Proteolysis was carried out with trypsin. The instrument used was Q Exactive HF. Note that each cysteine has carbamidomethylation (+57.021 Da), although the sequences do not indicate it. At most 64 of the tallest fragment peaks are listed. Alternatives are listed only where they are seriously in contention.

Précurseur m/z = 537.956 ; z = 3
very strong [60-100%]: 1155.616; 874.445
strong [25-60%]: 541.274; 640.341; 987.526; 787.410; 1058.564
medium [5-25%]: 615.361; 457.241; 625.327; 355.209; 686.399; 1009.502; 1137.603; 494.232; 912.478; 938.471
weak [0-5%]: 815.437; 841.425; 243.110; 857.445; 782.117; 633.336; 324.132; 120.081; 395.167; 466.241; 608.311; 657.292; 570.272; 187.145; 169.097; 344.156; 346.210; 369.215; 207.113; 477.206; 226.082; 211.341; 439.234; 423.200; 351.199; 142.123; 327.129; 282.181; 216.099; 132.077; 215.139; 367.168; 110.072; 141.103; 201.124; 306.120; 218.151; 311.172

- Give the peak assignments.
  1155.62,y(11)+
874.45,y(8)+
541.27,y(5)+
640.34,y(6)+
987.53,y(9)+
787.41,y(7)+
1058.56,y(10)+
457.24,b(4)+
625.33,b(6)+
355.21,y(3)+
1137.60,y(11)-H2O+
243.11,internal NQ
633.34,y(12)-H2O++
324.13,internal GEH
120.08,Imm-F
395.17,internal GEHA
466.24,y(4)-H2O+
187.15,a(2)+
169.10,internal PA
344.16,internal TNQ
369.22,internal PALS
439.23,b(4)-H2O+
423.20,internal VGEH
282.18,internal PAL
216.10,internal TN
215.14,b(2)+
110.07,Imm-H
141.10,internal PA-CO
201.12,y(2)-NH3+
306.12,internal GEH-H2O
218.15,y(2)+
311.17,b(3)-H2O+

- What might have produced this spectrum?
  LTNQPALSFVGEHAK
ID confidence: near certain, 99%

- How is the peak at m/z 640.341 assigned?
  m/z 640.341 is labelled y(6)+, which refers to the last 6 residues (VGEHAK), charge 1+.

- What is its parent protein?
  GTP-binding nuclear protein (TGVEG_248340, A0A125YV47, Toxoplasma gondii), residues 182 to 196 (other genes whose proteins hold it: 1).

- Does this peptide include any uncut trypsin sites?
  None.

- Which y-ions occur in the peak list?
  y2, y3, y5, y6, y7, y8, y9, y10 and y11.